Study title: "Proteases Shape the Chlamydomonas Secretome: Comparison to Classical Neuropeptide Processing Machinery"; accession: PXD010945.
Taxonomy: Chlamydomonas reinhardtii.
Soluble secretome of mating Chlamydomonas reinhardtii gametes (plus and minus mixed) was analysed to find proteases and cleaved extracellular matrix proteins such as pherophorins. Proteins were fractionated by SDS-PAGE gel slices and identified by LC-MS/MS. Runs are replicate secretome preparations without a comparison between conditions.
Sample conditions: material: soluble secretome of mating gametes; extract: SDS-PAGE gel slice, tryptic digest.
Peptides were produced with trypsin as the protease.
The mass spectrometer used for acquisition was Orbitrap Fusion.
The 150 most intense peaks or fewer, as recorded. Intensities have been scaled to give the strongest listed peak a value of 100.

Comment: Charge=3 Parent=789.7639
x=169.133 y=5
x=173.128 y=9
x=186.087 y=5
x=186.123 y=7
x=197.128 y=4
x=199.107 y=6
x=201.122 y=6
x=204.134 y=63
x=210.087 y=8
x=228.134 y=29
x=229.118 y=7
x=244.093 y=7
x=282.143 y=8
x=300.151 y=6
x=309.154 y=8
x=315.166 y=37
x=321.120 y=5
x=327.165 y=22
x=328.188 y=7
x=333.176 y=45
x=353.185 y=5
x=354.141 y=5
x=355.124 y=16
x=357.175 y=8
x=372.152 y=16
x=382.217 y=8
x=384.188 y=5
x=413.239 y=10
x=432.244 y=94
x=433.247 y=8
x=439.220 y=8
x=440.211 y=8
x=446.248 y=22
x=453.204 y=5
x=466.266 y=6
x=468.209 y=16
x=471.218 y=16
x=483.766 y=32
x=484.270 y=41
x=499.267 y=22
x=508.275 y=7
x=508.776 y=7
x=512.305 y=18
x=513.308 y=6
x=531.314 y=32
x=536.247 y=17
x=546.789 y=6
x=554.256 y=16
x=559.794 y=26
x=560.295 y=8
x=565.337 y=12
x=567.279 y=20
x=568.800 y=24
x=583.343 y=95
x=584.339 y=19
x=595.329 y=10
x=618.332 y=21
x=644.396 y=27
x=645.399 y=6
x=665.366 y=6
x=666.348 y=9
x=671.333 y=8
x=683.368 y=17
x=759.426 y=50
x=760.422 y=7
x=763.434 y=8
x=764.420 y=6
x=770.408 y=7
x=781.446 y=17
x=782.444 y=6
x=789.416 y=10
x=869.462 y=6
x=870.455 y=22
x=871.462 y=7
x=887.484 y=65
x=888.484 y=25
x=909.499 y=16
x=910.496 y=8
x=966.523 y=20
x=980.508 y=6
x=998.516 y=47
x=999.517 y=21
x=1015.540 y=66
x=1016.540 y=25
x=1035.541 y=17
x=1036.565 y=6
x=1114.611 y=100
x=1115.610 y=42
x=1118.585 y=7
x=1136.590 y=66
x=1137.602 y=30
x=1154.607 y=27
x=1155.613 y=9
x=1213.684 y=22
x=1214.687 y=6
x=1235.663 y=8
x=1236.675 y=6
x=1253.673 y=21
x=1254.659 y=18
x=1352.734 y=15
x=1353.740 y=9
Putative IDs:
1. VPTTLAPTQGSTVVQQDLVVEGK: 95%
Modified residues: none; Calculated monoisotopic mass: 2366.2693 Da; Backbone bonds with an ion: 16 of 22; Protein's organism: Chlamydomonas reinhardtii; Measured neutral mass: 2366.270 Da; Order taken from the database: V1-P2, T3-L5, P7-T8, S11-T12, G22-K23
Labelled peaks: 169.133 a2, 173.128 int TV-CO, 186.087 int QG, 186.123 y2-H2O, 197.128 b2, 199.107 int PT, 201.122 int TV, 204.134 y2, 228.134 int VQ, 229.118 int DL, 244.093 int QD, 309.154 int PTQ-H2O, 315.166 y3-H2O, 327.165 int PTQ, 328.188 int DLV, 333.176 y3, 357.175 int QDL, 372.152 int QQD, 384.188 int PTQG, 413.239 int PTTL, 432.244 y4, 433.247 y4 13C, 471.218 int VQQD, 499.267 y9-H2O²⁺, 508.275 y9²⁺, 508.776 y9²⁺ 13C, 512.305 b5, 513.308 b5 13C, 531.314 y5, 565.337 b6-H2O, 583.343 b6, 644.396 y6, 645.399 y6 13C, 759.426 y7, 763.434 b8-H2O, 781.446 b8, 782.444 b8 13C, 870.455 y8-NH3, 871.462 y8-NH3 13C, 887.484 y8, 888.484 y8 13C, 909.499 b9, 910.496 b9 13C, 966.523 b10, 998.516 y9-NH3, 999.517 y9-NH3 13C, 1015.540 y9, 1016.540 y9 13C, 1114.611 y10, 1115.610 y10 13C, 1136.590 b12-H2O, 1137.602 b12-H2O 13C, 1154.607 b12, 1155.613 b12 13C, 1213.684 y11, 1214.687 y11 13C, 1235.663 b13-H2O, 1236.675 b13-H2O 13C, 1253.673 b13, 1352.734 b14, 1353.740 b14 13C